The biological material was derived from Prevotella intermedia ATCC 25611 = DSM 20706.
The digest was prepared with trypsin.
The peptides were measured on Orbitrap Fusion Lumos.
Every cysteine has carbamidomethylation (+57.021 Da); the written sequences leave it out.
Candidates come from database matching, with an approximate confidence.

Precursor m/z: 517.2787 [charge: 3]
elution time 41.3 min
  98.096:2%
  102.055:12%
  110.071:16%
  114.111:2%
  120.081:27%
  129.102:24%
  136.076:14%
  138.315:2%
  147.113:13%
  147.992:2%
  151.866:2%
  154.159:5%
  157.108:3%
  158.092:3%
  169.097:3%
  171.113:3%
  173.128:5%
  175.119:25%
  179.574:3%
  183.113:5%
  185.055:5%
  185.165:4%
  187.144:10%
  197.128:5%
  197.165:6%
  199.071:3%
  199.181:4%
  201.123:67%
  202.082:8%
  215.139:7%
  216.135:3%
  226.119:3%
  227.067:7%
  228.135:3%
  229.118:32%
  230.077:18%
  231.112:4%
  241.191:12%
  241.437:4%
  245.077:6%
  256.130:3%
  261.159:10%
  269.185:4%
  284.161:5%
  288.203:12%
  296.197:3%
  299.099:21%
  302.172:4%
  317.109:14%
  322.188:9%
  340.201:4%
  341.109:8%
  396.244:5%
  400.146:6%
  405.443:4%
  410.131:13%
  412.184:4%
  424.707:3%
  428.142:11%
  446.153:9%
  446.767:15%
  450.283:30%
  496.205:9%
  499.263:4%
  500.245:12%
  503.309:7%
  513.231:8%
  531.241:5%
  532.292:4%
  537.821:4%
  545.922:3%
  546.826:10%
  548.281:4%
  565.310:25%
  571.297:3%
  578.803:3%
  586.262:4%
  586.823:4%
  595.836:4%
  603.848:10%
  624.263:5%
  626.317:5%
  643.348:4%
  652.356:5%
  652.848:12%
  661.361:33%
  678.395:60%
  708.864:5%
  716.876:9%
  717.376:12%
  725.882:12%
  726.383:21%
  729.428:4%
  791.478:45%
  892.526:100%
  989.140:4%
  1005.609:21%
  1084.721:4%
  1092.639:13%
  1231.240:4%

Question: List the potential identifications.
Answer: VEDNSLTILDKFR (99%)

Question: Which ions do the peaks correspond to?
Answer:
ion	m/z
y7	892.53
a2	201.12
y5	678.40
y6	791.48
y11^2	661.36
b2	229.12
y3	450.28
immonium F	120.08
y1	175.12
y4	565.31
y8	1005.61
y12^2 13C	726.38
internal DNS-H2O	299.10
internal DN	230.08
y7^2	446.77
internal DNS	317.11
y9	1092.64
y12^2	725.88
y11-NH3^2	652.85
immonium E	102.06
y12-H2O^2 13C	717.38
y10^2	603.85
internal LT-CO	187.14
y9^2	546.83
y12-H2O^2	716.88
y2	322.19
internal EDNS	446.15
internal NS	202.08
internal LT	215.14
internal ED-H2O	227.07
y8^2	503.31
internal ED	245.08
internal LT-H2O	197.13
y6^2	396.24
internal SLT-H2O	284.16
y11-H2O^2	652.36
y9-H2O^2	537.82
internal SLT	302.17
y4-NH3	548.28
y1-NH3	158.09
y1-H2O	157.11

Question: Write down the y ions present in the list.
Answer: y1, y2, y3, y4, y5, y6, y7, y8, y9, y10, y11 and y12.